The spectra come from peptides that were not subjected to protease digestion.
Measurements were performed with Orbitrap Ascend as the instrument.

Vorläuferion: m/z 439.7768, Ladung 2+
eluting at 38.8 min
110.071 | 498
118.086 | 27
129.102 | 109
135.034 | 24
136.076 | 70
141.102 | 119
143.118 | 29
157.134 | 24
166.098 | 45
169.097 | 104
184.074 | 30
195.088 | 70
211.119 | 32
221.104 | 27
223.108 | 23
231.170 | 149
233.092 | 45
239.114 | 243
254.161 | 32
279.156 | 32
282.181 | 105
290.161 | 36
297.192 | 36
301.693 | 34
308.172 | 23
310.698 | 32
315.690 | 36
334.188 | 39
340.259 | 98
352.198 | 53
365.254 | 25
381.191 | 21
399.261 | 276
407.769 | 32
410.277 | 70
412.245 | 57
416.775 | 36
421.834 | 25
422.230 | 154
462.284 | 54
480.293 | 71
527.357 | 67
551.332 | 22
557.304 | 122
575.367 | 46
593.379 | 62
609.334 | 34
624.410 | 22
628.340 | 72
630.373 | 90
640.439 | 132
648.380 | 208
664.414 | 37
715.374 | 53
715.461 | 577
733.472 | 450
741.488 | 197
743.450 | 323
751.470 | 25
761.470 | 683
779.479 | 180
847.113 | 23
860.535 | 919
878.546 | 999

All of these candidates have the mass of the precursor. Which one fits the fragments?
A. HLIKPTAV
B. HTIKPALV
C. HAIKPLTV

Candidate B. b and y ions with a match: 3 for A, 11 for B and 3 for C.

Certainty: near certain
Ion assignments: 118.086 y1; 231.170 y2; 399.261 y4; 527.357 y5; 640.439 y6; 741.488 y7; 239.114 b2; 352.198 b3; 480.293 b4; 648.380 b6; 761.470 b7; 221.104 b2-H2O; 334.188 b3-H2O; 462.284 b4-H2O; 630.373 b6-H2O; 315.690 b6-H2O++; 743.450 b7-H2O; 211.119 a2; 733.472 a7; 878.546 precursor; 282.181 internal PAL; 297.192 internal KPA; 410.277 internal IKPA; 110.071 immonium H